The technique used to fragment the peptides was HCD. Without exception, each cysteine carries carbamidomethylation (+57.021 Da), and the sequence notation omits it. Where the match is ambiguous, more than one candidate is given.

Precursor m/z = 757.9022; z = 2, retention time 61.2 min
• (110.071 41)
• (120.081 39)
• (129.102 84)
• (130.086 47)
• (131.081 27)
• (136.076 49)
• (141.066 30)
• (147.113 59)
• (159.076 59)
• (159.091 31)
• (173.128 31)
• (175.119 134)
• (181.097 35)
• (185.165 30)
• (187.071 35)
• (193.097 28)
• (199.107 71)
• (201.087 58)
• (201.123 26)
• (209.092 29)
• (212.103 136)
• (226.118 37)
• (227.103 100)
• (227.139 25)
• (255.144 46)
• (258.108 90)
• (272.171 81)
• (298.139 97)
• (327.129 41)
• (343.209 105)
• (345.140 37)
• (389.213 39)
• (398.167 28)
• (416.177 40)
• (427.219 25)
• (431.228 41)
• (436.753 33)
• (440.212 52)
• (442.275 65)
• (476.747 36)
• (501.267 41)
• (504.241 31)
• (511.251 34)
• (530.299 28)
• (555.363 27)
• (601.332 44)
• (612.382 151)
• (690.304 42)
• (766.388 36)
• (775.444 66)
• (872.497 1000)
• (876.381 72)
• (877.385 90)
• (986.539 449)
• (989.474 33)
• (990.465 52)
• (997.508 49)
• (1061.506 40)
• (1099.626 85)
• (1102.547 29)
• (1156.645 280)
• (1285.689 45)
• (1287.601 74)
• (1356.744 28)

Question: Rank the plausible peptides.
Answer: {"ASAEGLNPYGLVAPR": 0.99}

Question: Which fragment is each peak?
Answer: y8 (872.497), y9 (986.539), y11 (1156.645), y6 (612.382), b3-H2O (212.103), y1 (175.119), y3 (343.209), AEG internal (258.108), y10 (1099.626), y2 (272.171), y7 (775.444), y4 (442.275), b2 (159.076), AE internal (201.087), Y immonium (136.076), y2-NH3 (255.144), y12 (1285.689), PYGLVA internal (601.332), PYGL internal (431.228), b5 (416.177), SAEG internal (345.140), EG internal (187.071), b6-H2O (511.251), y8^2+ (436.753), b2-H2O (141.066), PYGLV internal (530.299), b5-H2O (398.167), a2 (131.081), y5 (555.363)

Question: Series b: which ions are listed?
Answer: b2 and b5.